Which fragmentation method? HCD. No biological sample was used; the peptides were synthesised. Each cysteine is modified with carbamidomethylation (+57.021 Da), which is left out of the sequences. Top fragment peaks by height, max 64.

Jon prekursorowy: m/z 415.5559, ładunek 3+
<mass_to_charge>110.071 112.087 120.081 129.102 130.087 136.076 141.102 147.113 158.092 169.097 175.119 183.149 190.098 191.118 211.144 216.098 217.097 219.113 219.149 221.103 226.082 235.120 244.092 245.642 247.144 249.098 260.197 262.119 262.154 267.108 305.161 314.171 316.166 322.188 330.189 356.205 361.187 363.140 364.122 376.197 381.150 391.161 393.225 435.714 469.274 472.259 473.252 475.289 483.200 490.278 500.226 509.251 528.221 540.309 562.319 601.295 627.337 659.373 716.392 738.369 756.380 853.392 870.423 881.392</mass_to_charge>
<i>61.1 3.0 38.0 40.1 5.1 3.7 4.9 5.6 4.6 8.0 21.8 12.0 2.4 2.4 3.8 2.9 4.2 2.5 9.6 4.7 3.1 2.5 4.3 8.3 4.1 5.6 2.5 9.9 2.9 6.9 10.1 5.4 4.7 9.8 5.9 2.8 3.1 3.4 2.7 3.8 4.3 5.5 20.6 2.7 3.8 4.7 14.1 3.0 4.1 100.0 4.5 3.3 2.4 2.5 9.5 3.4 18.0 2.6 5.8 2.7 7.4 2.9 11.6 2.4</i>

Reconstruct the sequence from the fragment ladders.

The precursor at m/z 415.5559 with charge 3+ has a neutral mass of 1243.646 Da.

y ladder as read from the C-terminus, with water plus a proton (19.018) as the base:
y1 175.119: +156.101 = R
y2 322.188: +147.069 = F
y3 393.225: +71.037 = A
y4 490.278: +97.053 = P
y5 627.337: +137.059 = H
y6 756.380: +129.043 = E
y7 870.423: +114.043 = N
From the final y ion to the full peptide (MH+): 374.23 = residues not identified by this step

Sequence with mass gaps: <374.23>NEHPAFR.

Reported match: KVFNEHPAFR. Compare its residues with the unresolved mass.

374.23: KVF, 374.232 by calculation
The whole peptide comes to 1243.646 Da, against 1243.646 measured.

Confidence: 0.99
Assignments:
y1	175.119
y2	322.188
y3	393.225
y4	490.278
y4 2+	245.642
y5	627.337
y5 2+	314.171
y6	756.380
y7	870.423
y7 2+	435.714
y8 2+	509.251
y1-NH3	158.092
y2-NH3	305.161
y3-NH3	376.197
y4-NH3	473.252
y7-NH3	853.392
b2-NH3	211.144
b4-NH3	472.259
b5-NH3	601.295
int(PA-CO)	141.102
int(PA)	169.097
int(AF-CO)	191.118
int(NE-CO)	216.098
int(AF)	219.113
int(VF-CO)	219.149
int(NE-H2O)	226.082
int(HP)	235.120
int(NE)	244.092
int(VF)	247.144
int(EH-H2O)	249.098
int(FN)	262.119
int(EH)	267.108
int(PAF)	316.166
int(VFN)	361.187
int(NEH-H2O)	363.140
int(NEH)	381.150
int(FNE)	391.161
int(FNEH)	528.221
imm(H)	110.071
imm(R-NH3)	112.087
imm(F)	120.081